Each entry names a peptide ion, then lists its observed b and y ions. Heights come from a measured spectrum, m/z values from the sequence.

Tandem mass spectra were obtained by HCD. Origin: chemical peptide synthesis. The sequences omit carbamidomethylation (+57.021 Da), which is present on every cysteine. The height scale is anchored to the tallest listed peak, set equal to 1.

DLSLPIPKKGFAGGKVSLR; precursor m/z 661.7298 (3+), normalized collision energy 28
175.119 | 0.040 y(1)
229.118 | 0.150 b(2)
316.150 | 0.270 b(3)
375.235 | 0.010 y(3)
429.234 | 0.030 b(4)
474.303 | 0.010 y(4)
496.288 | 0.020 y(10)²⁺
526.287 | 0.010 b(5)
560.335 | 0.030 y(11)²⁺
672.909 | 0.570 y(13)²⁺
716.441 | 0.060 y(7)
729.451 | 0.040 y(14)²⁺
777.978 | 1.000 y(15)²⁺
787.478 | 0.030 y(8)
834.520 | 0.050 y(16)²⁺
991.568 | 0.040 y(10)
1119.663 | 0.020 y(11)
1344.811 | 0.020 y(13)

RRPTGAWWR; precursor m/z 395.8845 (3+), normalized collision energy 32
157.108 | 0.220 b(2)²⁺
175.119 | 1.000 y(1)
256.159 | 0.020 b(4)²⁺
274.142 | 0.060 y(3)²⁺
284.669 | 0.030 b(5)²⁺
309.661 | 0.030 y(4)²⁺
313.210 | 0.040 b(2)
320.188 | 0.210 b(6)²⁺
361.198 | 0.820 y(2)
413.228 | 0.460 b(7)²⁺
437.222 | 0.030 y(7)²⁺
506.267 | 0.150 b(8)²⁺
515.273 | 0.320 y(8)²⁺
547.278 | 0.750 y(3)
618.315 | 0.230 y(4)
639.369 | 0.090 b(6)
675.336 | 0.500 y(5)
776.384 | 0.160 y(6)
825.448 | 0.070 b(7)
873.437 | 0.270 y(7)

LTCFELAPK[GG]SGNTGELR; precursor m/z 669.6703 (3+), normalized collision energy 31
175.119 | 0.020 y(1)
215.139 | 0.070 b(2)
288.203 | 0.050 y(2)
375.170 | 0.020 b(3)
474.267 | 0.040 y(4)
522.238 | 0.020 b(4)
538.278 | 0.030 y(9)²⁺
575.315 | 0.030 y(5)
586.805 | 1.000 y(10)²⁺
587.800 | 0.040 b(9)²⁺
622.323 | 0.160 y(11)²⁺
651.281 | 0.040 b(5)
678.865 | 0.010 y(12)²⁺
689.358 | 0.030 y(6)
743.386 | 0.010 y(13)²⁺
746.379 | 0.110 y(7)
816.921 | 0.020 y(14)²⁺
833.411 | 0.230 y(8)
835.402 | 0.020 b(7)
896.936 | 0.020 y(15)²⁺
947.460 | 0.010 y(16)²⁺
1075.549 | 0.030 y(9)
1172.602 | 0.190 y(10)
1243.639 | 0.050 y(11)
1356.723 | 0.010 y(12)

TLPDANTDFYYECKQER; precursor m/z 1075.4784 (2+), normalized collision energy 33
175.119 | 0.080 y(1)
215.139 | 0.080 b(2)
304.162 | 0.060 y(2)
432.220 | 0.100 y(3)
498.256 | 0.010 b(5)
560.315 | 0.080 y(4)
661.795 | 0.040 y(9)²⁺
720.346 | 0.210 y(5)
769.833 | 0.040 y(11)²⁺
826.854 | 0.070 y(12)²⁺
849.388 | 0.220 y(6)
862.373 | 0.240 y(13)²⁺
919.886 | 0.070 y(14)²⁺
968.413 | 1.000 y(15)²⁺
1012.452 | 0.420 y(7)
1024.955 | 0.030 y(16)²⁺
1175.515 | 0.330 y(8)
1322.583 | 0.320 y(9)
1437.610 | 0.190 y(10)
1538.658 | 0.110 y(11)
1652.701 | 0.060 y(12)
1723.738 | 0.020 y(13)

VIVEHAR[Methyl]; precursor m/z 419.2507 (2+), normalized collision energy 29
189.135 | 0.110 y(1)
213.160 | 0.330 b(2)
260.172 | 0.050 y(2)
263.640 | 0.030 y(4)²⁺
312.228 | 0.020 b(3)
313.174 | 0.240 y(5)²⁺
369.716 | 0.180 y(6)²⁺
397.231 | 0.230 y(3)
526.273 | 0.390 y(4)
625.342 | 1.000 y(5)
738.426 | 0.080 y(6)

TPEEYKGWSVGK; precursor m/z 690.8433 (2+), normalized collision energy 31
147.113 | 0.110 y(1)
199.108 | 0.200 b(2)
204.134 | 0.460 y(2)
303.203 | 0.110 y(3)
328.150 | 0.120 b(3)
390.235 | 0.160 y(4)
457.193 | 0.170 b(4)
527.272 | 0.030 y(9)²⁺
576.314 | 0.030 y(5)
589.280 | 0.020 b(10)²⁺
591.793 | 0.150 y(10)²⁺
620.256 | 0.070 b(5)
633.336 | 0.330 y(6)
640.320 | 1.000 y(11)²⁺
748.351 | 0.060 b(6)
761.430 | 0.210 y(7)
805.373 | 0.030 b(7)
924.494 | 0.260 y(8)
991.452 | 0.040 b(8)
1053.536 | 0.230 y(9)
1078.484 | 0.050 b(9)
1177.552 | 0.060 b(10)
1182.579 | 0.220 y(10)
1234.574 | 0.020 b(11)
1279.632 | 0.030 y(11)

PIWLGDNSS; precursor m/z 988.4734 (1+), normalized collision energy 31
211.144 | 0.500 b(2)
397.223 | 1.000 b(3)
479.173 | 0.060 y(5)
510.307 | 0.260 b(4)
567.329 | 0.100 b(5)
592.257 | 0.160 y(6)
682.356 | 0.160 b(6)
778.337 | 0.180 y(7)
883.431 | 0.050 b(8)

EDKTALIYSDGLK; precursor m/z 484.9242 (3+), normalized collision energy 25
147.113 | 0.030 y(1)
317.218 | 0.080 y(3)
329.674 | 0.020 b(6)²⁺
341.674 | 0.170 y(6)²⁺
373.172 | 0.020 b(3)
386.216 | 0.020 b(7)²⁺
398.216 | 0.070 y(7)²⁺
432.245 | 0.060 y(4)
519.277 | 0.390 y(5)
545.257 | 0.060 b(5)
658.341 | 0.330 b(6)
662.361 | 0.010 y(12)²⁺
682.341 | 1.000 y(6)
771.425 | 0.090 b(7)
795.425 | 0.200 y(7)

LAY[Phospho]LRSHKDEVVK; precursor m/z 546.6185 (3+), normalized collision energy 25
147.113 | 0.140 y(1)
185.128 | 0.140 b(2)
246.181 | 0.050 y(2)
345.250 | 0.020 y(3)
428.158 | 0.060 b(3)
474.292 | 0.050 y(4)
525.268 | 0.060 b(8)²⁺
549.307 | 0.050 y(9)²⁺
582.782 | 0.070 b(9)²⁺
589.319 | 0.030 y(5)
605.849 | 0.140 y(10)²⁺
647.303 | 0.070 b(10)²⁺
696.837 | 0.200 b(11)²⁺
697.343 | 0.120 b(5)
717.414 | 0.020 y(6)
727.364 | 1.000 y(11)²⁺
746.371 | 0.430 b(12)²⁺
762.882 | 1.000 y(12)²⁺
921.434 | 0.020 b(7)

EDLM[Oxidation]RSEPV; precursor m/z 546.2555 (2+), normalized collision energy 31
118.086 | 0.010 y(1)
215.139 | 1.000 y(2)
245.077 | 0.060 b(2)
424.221 | 0.020 y(7)²⁺
587.315 | 0.060 y(5)
661.297 | 0.020 b(5)
734.350 | 0.060 y(6)
748.329 | 0.050 b(6)
847.434 | 0.050 y(7)
877.372 | 0.360 b(7)
962.461 | 0.020 y(8)

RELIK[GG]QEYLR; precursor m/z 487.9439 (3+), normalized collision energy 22
175.119 | 0.100 y(1)
286.151 | 0.040 b(2)
288.203 | 0.150 y(2)
354.687 | 0.120 y(5)²⁺
377.732 | 0.460 b(5)²⁺
399.235 | 0.290 b(3)
441.761 | 0.270 b(6)²⁺
451.266 | 0.510 y(3)
475.756 | 0.560 y(6)²⁺
506.283 | 0.210 b(7)²⁺
512.319 | 1.000 b(4)
532.298 | 0.070 y(7)²⁺
580.309 | 0.770 y(4)
587.814 | 0.060 b(8)²⁺
644.356 | 0.070 b(9)²⁺
708.367 | 0.970 y(5)
754.457 | 0.130 b(5)
950.505 | 0.170 y(6)

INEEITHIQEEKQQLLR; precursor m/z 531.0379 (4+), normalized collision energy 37
175.119 | 1.000 y(1)
228.134 | 0.105 b(2)
288.203 | 0.290 y(2)
401.287 | 0.263 y(3)
529.346 | 0.526 y(4)
586.325 | 0.079 y(9)²⁺
642.867 | 0.079 y(10)²⁺
657.404 | 0.631 y(5)
711.397 | 0.132 y(11)²⁺
761.920 | 0.105 y(12)²⁺
785.499 | 0.342 y(6)
914.542 | 0.290 y(7)
1043.584 | 0.395 y(8)
1171.643 | 0.631 y(9)
1284.727 | 0.395 y(10)

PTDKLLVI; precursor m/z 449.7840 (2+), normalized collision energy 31
132.102 | 1.000 y(1)
199.108 | 0.203 b(2)
231.170 | 0.406 y(2)
314.135 | 0.188 b(3)
334.703 | 0.406 b(6)²⁺
384.237 | 0.109 b(7)²⁺
442.230 | 0.484 b(4)
555.314 | 0.688 b(5)
668.398 | 0.859 b(6)
700.460 | 0.078 y(6)
767.466 | 0.500 b(7)
801.508 | 0.219 y(7)